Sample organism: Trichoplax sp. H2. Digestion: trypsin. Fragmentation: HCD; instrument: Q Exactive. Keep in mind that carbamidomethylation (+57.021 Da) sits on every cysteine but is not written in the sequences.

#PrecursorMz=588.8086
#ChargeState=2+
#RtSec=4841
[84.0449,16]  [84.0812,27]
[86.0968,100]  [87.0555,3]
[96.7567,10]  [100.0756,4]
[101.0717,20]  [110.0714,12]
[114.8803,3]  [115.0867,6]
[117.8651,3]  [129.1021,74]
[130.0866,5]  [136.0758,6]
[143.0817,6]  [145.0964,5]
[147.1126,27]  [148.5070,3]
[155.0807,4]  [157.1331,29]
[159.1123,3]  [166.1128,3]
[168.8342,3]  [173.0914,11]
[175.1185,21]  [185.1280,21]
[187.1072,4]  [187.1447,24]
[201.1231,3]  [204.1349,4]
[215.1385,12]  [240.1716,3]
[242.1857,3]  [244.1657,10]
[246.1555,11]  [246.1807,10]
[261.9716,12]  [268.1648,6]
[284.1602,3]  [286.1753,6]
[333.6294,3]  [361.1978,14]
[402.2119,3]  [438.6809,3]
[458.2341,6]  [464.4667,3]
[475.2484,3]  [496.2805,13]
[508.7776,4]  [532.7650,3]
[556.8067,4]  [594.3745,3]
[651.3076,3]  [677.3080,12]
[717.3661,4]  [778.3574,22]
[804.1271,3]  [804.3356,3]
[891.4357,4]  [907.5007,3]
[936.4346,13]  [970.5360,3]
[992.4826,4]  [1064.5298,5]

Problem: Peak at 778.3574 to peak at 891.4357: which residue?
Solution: The two peaks differ by 113.0783; this matches leucine or isoleucine (L/I), residue mass 113.0841.

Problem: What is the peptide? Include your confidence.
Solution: IATLTSDNDVK, high

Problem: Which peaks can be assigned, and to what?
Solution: imm K-NH3 = 84.0812; imm L/I = 86.0968; imm N = 87.0555; y1-H2O = 129.1021; y1-NH3 = 130.0866; y1 = 147.1126; a2 = 157.1331; b2 = 185.1280; y2 = 246.1807; b3-H2O = 268.1648; b3 = 286.1753; y4 = 475.2484; y6 = 677.3080; y7 = 778.3574; y8 = 891.4357; y9 = 992.4826

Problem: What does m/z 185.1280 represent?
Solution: At m/z 185.1280: b2, corresponding to the first 2 residues (IA), charge 1+.

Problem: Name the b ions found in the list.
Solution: b2 and b3.